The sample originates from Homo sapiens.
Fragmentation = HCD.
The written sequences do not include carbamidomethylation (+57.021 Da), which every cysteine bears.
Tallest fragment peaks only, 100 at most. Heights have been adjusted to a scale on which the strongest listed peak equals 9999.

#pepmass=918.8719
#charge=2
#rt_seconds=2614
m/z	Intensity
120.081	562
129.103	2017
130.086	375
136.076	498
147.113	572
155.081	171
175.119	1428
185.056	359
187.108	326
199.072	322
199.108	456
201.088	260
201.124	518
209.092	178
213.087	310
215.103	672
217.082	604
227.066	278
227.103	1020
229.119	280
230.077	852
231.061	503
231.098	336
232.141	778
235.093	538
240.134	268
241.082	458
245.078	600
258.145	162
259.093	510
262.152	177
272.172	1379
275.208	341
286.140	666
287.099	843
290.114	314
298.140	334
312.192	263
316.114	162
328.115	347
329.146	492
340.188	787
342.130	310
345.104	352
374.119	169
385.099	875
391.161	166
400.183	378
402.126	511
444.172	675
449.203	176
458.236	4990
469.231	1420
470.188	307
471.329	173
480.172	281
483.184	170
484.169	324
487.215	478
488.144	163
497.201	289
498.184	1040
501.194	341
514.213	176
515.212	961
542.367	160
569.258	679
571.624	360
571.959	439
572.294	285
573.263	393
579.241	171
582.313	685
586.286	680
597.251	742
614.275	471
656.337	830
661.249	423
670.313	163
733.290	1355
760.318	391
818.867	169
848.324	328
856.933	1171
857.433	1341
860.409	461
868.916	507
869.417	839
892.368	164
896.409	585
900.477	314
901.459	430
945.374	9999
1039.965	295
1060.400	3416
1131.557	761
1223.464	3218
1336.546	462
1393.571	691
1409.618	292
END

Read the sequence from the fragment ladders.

From precursor m/z 918.8719 and charge 2+, the neutral mass comes to 1835.729 Da.

The y ions, taken from the C-terminus, build up from water plus a proton (19.018):
y1 175.119: +156.101 = R
y2 232.141: +57.022 = G
y4 458.236: +226.095 = a gap that fits E + P (order open)
y5 573.263: +115.027 = D
y6 733.290: +160.027 = C(+57.02)
y7 848.324: +115.034 = D
y8 945.374: +97.050 = P
y9 1060.400: +115.026 = D
y10 1223.464: +163.064 = Y
y11 1336.546: +113.082 = L/I
y12 1393.571: +57.025 = G
From the final y ion to the whole peptide (MH+): 443.17 = a gap (residues unknown)

Reading from the N-terminal end, the b series starts at a proton (1.007):
b2 215.103: +214.096 = a gap that fits D + V (order open)
b3 329.146: +114.043 = N
b4 444.172: +115.026 = D
b5 501.194: +57.022 = G
b6 614.275: +113.081 = L/I
b8 892.368: +278.093 = a gap that fits D + Y, or F + M, or M + M(+15.99) (order open)

Combined: [214.096]NDGLYDPDCD[226.095]GR. These steps give only the mass of each gap. L is written for L/I.

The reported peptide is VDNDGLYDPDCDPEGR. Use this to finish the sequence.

214.096: VD, 214.095 by calculation
226.095: PE, 226.095 by calculation
Its calculated mass is 1835.727 Da, and the precursor gives 1835.729.

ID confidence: 99%
Peak annotations: 175.119 y1+ | 232.141 y2+ | 458.236 y4+ | 573.263 y5+ | 733.290 y6+ | 848.324 y7+ | 945.374 y8+ | 1060.400 y9+ | 1223.464 y10+ | 1336.546 y11+ | 1393.571 y12+ | 215.103 b2+ | 329.146 b3+ | 444.172 b4+ | 501.194 b5+ | 614.275 b6+ | 892.368 b8+ | 483.184 b5-H2O+ | 484.169 b5-NH3+ | 597.251 b6-NH3+ | 760.318 b7-NH3+ | 187.108 a2+ | 586.286 a6+ | 199.108 int PE-CO | 209.092 int PE-H2O | 213.087 int DP | 227.103 int PE | 230.077 int DN | 286.140 int DGL | 287.099 int NDG | 328.115 int DPD | 342.130 int DPE | 345.104 int DND | 400.183 int NDGL | 402.126 int DNDG | 449.203 int DGLY | 488.144 int DPDC | 136.076 imm(Y)